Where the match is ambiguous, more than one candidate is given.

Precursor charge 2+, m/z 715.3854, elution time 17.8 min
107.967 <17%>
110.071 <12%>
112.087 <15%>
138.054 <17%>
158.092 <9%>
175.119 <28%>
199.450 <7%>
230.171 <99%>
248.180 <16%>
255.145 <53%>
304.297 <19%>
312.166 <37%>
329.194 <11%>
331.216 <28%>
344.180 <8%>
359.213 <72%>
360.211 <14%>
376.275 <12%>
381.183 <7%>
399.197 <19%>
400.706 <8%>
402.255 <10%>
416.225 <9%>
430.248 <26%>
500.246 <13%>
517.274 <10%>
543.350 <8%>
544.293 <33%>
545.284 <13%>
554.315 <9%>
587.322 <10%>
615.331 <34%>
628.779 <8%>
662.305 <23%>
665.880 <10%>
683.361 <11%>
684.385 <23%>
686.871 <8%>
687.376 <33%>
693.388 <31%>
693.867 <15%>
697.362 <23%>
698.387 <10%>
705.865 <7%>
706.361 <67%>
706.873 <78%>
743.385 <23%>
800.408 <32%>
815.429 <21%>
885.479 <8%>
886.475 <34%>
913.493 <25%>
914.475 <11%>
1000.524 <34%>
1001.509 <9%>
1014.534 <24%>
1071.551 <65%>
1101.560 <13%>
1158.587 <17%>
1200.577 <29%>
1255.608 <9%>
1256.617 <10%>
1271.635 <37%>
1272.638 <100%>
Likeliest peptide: [TMT6plex]-EANAQGLTSGPR (99%)
Elemental formula: C56[13C]4H101N18[15N]O21
Theoretical neutral mass: 1428.7524 Da
Backbone bonds with an ion: 11 of 11
Species: Rattus norvegicus
Observed mass: 1428.756 Da
Order taken from the database: none
Assignments:
y1	175.119
y3	329.194
y4	416.225
y5	517.274
y7	687.376
y8	815.429
y9	886.475
y10	1000.524
y11	1071.551
b1	359.213
b2	430.248
b3	544.293
b4	615.331
b5	743.385
b6	800.408
b7	913.493
b8	1014.534
b9	1101.560
b10	1158.587
y1-NH3	158.092
y2-NH3	255.145
y3-NH3	312.166
y4-NH3	399.197
y5-NH3	500.246
a1	331.216
a2	402.255
parent-NH3^2	706.873
imm. R-NH3	112.087
tag ion	230.171

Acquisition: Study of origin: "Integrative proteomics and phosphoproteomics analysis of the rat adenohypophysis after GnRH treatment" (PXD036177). The analysed material came from Rattus norvegicus. Recorded for this sample: material: adenohypophysis; multiplexed conditions: negative control and GnRH (gonadorelin) treated. Digest: trypsin. How were the spectra acquired? On Q Exactive HF, using HCD.